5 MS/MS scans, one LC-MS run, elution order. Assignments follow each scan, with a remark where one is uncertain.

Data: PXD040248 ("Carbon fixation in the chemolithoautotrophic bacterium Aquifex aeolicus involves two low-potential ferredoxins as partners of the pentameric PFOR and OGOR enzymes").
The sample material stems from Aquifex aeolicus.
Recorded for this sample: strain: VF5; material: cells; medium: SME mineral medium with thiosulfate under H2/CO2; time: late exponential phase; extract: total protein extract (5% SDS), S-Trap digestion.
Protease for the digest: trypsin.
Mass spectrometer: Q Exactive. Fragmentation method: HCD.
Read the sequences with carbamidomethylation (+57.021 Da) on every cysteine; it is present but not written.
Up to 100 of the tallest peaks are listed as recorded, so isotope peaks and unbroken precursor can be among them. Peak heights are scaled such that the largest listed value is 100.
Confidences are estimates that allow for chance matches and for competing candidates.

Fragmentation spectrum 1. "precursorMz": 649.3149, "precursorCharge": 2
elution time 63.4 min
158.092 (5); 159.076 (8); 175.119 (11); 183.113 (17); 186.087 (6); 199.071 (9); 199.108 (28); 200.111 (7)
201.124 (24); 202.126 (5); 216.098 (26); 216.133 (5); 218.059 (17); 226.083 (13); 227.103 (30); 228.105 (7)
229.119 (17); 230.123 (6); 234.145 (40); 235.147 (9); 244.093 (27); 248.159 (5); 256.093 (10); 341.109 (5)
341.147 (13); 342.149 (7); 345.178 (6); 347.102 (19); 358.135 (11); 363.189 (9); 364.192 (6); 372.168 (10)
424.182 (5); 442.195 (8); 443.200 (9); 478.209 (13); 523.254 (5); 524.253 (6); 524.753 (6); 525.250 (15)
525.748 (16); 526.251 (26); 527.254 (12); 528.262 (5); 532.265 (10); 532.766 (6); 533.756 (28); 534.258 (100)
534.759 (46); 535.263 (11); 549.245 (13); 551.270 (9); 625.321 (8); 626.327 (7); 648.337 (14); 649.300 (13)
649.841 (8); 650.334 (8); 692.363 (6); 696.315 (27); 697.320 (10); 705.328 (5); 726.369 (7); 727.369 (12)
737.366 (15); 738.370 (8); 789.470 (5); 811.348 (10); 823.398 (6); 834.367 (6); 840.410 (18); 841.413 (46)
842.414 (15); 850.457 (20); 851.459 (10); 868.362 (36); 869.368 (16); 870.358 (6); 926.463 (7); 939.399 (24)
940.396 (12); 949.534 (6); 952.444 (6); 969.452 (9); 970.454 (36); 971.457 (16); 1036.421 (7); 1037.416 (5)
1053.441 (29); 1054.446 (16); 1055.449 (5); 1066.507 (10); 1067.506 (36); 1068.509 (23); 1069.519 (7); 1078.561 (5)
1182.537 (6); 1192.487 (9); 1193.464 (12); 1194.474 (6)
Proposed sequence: SFHAYPYVADK [0.65]; or something unlisted [0.35]
Fragment ions:
m/z 372.17: b3
m/z 443.20: b4
m/z 523.25: y9-H2O(2+)
m/z 532.27: y9(2+)
m/z 532.77: y9(2+)+i
m/z 692.36: y6
m/z 926.46: y8

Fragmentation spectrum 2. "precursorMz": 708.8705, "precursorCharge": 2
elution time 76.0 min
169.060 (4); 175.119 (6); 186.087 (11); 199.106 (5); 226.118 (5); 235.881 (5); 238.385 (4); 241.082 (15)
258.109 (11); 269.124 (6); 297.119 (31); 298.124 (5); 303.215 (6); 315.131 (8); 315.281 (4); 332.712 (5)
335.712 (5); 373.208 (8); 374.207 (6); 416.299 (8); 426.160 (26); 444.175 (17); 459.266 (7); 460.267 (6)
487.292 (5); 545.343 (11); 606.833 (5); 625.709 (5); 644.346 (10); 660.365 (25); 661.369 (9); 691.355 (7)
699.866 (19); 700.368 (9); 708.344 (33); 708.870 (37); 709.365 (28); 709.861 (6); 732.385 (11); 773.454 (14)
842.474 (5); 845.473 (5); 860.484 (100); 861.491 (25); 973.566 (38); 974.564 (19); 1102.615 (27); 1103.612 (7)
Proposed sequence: EGQEISIDELRK [0.99]
Precursor error: +0.6 ppm
Matched intensity: 78%
Residues whose order the peaks leave open: G2-Q3, R11-K12
Fragment ions:
m/z 169.06: b2-H2O
m/z 186.09: GQ internal
m/z 258.11: QE internal
m/z 297.12: b3-H2O
m/z 298.12: b3-H2O+i
m/z 303.22: y2
m/z 315.13: b3
m/z 416.30: y3
m/z 426.16: b4-H2O
m/z 444.18: b4
m/z 487.29: y8(2+)
m/z 545.34: y4
m/z 606.83: y10-H2O(2+)
m/z 644.35: y11(2+)
m/z 660.37: y5
m/z 661.37: y5+i
m/z 699.87: precursor-H2O(2+)
m/z 700.37: precursor-H2O(2+)+i
m/z 708.87: precursor(2+)
m/z 709.37: precursor(2+)+i
m/z 709.86: precursor(2+)+2i
m/z 773.45: y6
m/z 842.47: y7-H2O
m/z 860.48: y7
m/z 861.49: y7+i
m/z 973.57: y8
m/z 974.56: y8+i
m/z 1102.62: y9
m/z 1103.61: y9+i

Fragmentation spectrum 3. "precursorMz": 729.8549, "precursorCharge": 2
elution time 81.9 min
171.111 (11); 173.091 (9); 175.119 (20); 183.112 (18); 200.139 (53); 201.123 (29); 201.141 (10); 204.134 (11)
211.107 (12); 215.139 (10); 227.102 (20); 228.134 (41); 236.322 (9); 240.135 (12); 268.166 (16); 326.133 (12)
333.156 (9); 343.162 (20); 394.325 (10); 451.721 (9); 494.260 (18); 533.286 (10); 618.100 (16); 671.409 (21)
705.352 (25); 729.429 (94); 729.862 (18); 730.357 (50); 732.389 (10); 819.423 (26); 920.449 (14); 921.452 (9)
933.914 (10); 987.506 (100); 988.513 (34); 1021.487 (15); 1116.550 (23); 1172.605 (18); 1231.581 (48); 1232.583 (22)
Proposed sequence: NLDEPASEEVLSR [0.99]
Precursor error: -3.1 ppm
Matched intensity: 58%
Residues whose order the peaks leave open: N1-L2, P5-A6, E8-S12
Fragment ions:
m/z 175.12: y1
m/z 183.11: LS-H2O internal
m/z 200.14: a2
m/z 201.12: LS internal
m/z 201.14: a2+i
m/z 211.11: b2-NH3
m/z 227.10: EP internal
m/z 228.13: b2
m/z 326.13: b3-NH3
m/z 343.16: b3
m/z 494.26: y9(2+)
m/z 729.86: precursor(2+)
m/z 732.39: y6
m/z 819.42: y7
m/z 987.51: y9
m/z 988.51: y9+i
m/z 1116.55: y10
m/z 1231.58: y11
m/z 1232.58: y11+i

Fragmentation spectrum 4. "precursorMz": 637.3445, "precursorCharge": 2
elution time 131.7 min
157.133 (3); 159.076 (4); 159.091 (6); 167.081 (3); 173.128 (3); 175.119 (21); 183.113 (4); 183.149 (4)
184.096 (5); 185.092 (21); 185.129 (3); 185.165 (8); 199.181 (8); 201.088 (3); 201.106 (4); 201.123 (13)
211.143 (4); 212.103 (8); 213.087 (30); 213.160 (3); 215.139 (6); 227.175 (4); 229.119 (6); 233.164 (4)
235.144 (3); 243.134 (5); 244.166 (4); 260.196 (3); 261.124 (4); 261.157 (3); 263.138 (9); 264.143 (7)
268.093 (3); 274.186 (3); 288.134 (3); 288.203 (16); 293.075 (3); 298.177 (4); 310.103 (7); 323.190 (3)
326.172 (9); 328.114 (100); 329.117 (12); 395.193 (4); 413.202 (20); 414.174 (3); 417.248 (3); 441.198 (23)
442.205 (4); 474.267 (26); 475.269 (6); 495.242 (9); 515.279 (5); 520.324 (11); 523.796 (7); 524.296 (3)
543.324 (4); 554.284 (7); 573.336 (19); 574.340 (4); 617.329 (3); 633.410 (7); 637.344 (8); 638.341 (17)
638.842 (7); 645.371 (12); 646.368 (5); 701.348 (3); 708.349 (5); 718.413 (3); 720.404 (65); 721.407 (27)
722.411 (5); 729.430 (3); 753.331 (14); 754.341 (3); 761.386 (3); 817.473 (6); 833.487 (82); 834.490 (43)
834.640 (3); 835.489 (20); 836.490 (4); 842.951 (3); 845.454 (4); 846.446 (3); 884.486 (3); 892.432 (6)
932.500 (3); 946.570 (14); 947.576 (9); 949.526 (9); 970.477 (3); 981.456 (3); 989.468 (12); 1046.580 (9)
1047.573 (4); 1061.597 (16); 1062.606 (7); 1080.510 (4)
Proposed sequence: DPDIIFVGEIR [0.99]
Precursor error: +2.4 ppm
Matched intensity: 68%
Residues whose order the peaks leave open: D1-P2
Fragment ions:
m/z 175.12: y1
m/z 185.09: a2
m/z 199.18: II-CO internal
m/z 201.12: DI-CO internal
m/z 213.09: b2
m/z 215.14: EI-CO internal
m/z 227.18: II internal
m/z 229.12: DI internal
m/z 233.16: IF-CO internal
m/z 243.13: EI internal
m/z 261.16: IF internal
m/z 288.20: y2
m/z 310.10: b3-H2O
m/z 326.17: PDI internal
m/z 328.11: b3
m/z 329.12: b3+i
m/z 413.20: a4
m/z 417.25: y3
m/z 441.20: b4
m/z 442.21: b4+i
m/z 474.27: y4
m/z 475.27: y4+i
m/z 554.28: b5
m/z 573.34: y5
m/z 574.34: y5+i
m/z 637.34: precursor(2+)
m/z 701.35: b6
m/z 720.40: y6
m/z 721.41: y6+i
m/z 722.41: y6+2i
m/z 833.49: y7
m/z 834.49: y7+i
m/z 835.49: y7+2i
m/z 836.49: y7+3i
m/z 946.57: y8
m/z 947.58: y8+i
m/z 1061.60: y9
m/z 1062.61: y9+i

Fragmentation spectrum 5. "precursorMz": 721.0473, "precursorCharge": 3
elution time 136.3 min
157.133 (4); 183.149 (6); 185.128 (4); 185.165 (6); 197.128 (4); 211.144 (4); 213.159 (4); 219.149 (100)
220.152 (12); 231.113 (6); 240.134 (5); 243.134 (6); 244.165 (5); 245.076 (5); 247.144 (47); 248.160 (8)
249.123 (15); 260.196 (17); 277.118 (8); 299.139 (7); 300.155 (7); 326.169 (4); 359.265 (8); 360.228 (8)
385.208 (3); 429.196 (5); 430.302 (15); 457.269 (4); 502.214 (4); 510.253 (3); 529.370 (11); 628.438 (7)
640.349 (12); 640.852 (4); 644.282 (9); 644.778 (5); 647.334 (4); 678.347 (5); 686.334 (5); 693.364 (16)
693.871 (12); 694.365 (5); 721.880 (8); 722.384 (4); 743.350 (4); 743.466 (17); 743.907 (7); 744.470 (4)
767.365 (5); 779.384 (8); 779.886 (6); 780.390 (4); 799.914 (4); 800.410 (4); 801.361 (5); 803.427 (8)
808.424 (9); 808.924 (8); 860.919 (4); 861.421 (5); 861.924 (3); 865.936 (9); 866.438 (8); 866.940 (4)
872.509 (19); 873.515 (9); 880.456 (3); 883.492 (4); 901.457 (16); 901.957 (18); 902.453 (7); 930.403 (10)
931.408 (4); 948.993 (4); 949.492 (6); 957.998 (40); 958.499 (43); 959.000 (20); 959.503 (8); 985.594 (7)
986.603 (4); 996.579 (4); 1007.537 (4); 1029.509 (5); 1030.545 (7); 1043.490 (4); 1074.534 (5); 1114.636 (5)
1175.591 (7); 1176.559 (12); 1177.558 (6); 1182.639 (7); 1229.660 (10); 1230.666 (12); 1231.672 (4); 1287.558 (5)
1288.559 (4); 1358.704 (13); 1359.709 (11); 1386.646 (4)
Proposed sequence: FVLADEKEDELEDVVAVLK [0.99]
Precursor error: -0.1 ppm
Matched intensity: 67%
Residues whose order the peaks leave open: L18-K19
Fragment ions:
m/z 157.13: LA-CO internal
m/z 185.13: LA internal
m/z 185.17: VL-CO internal
m/z 213.16: VL internal
m/z 219.15: a2
m/z 220.15: a2+i
m/z 243.13: EL internal
m/z 245.08: DE internal
m/z 247.14: b2
m/z 260.20: y2
m/z 300.16: LAD internal
m/z 359.27: y3
m/z 360.23: b3
m/z 385.21: DVVA internal
m/z 429.20: LADE internal
m/z 430.30: y4
m/z 502.21: DEKE internal
m/z 529.37: y5
m/z 628.44: y6
m/z 743.47: y7
m/z 743.91: y13(2+)
m/z 744.47: y7+i
m/z 799.91: y14-NH3(2+)
m/z 800.41: y14-NH3(2+)+i
m/z 803.43: b7
m/z 808.42: y14(2+)
m/z 808.92: y14(2+)+i
m/z 865.94: y15(2+)
m/z 866.44: y15(2+)+i
m/z 866.94: y15(2+)+2i
m/z 872.51: y8
m/z 873.52: y8+i
m/z 901.46: y16(2+)
m/z 901.96: y16(2+)+i
m/z 902.45: y16(2+)+2i
m/z 948.99: y17-H2O(2+)
m/z 949.49: y17-NH3(2+)
m/z 958.00: y17(2+)
m/z 958.50: y17(2+)+i
m/z 959.00: y17(2+)+2i
m/z 959.50: y17(2+)+3i
m/z 985.59: y9
m/z 986.60: y9+i
m/z 1007.54: y18(2+)
m/z 1114.64: y10
m/z 1229.66: y11
m/z 1230.67: y11+i
m/z 1231.67: y11+2i
m/z 1358.70: y12
m/z 1359.71: y12+i